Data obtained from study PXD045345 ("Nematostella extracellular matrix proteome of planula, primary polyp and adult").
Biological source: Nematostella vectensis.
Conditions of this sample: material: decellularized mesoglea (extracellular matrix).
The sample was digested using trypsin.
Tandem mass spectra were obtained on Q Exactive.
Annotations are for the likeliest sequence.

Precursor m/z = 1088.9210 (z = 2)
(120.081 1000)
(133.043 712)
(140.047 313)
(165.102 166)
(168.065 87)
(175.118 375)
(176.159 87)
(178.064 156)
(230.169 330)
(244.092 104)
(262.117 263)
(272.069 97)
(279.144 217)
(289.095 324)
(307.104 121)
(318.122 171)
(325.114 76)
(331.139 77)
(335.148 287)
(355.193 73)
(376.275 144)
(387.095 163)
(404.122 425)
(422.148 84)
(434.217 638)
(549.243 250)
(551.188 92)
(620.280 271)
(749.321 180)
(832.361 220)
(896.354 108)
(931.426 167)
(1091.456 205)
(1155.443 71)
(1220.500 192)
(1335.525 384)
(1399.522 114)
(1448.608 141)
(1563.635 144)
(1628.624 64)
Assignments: {"175.118": "y1", "335.148": "y2", "434.217": "y3", "549.243": "y4", "620.280": "y5", "749.321": "y6", "896.354": "y7", "1399.522": "y11", "262.117": "b3", "422.148": "b4", "318.122": "y2-NH3", "832.361": "y7-CH4SO", "931.426": "y8-CH4SO", "1091.456": "y9-CH4SO", "1220.500": "y10-CH4SO", "1335.525": "y11-CH4SO", "1448.608": "y12-CH4SO", "1563.635": "y13-CH4SO", "244.092": "internal QD", "289.095": "internal C[Carbamidomethyl]Q", "404.122": "internal C[Carbamidomethyl]QD", "551.188": "internal FC[Carbamidomethyl]QD", "120.081": "immonium F", "133.043": "immonium C(cam)"}
Top candidate: GGFC[Carbamidomethyl]QDIDEC[Carbamidomethyl]VM[Oxidation]EADVC[Carbamidomethyl]R
Confidence in the match: 0.99
Other possibilities: none
PTMs: carbamidomethylation on C4, carbamidomethylation on C10, oxidation on M12 and carbamidomethylation on C17 | Elemental formula: C85H133N25O34S4 | Calculated mass: 2175.8330 Da | Backbone bonds with an ion: 10 of 17 | Species: Nematostella vectensis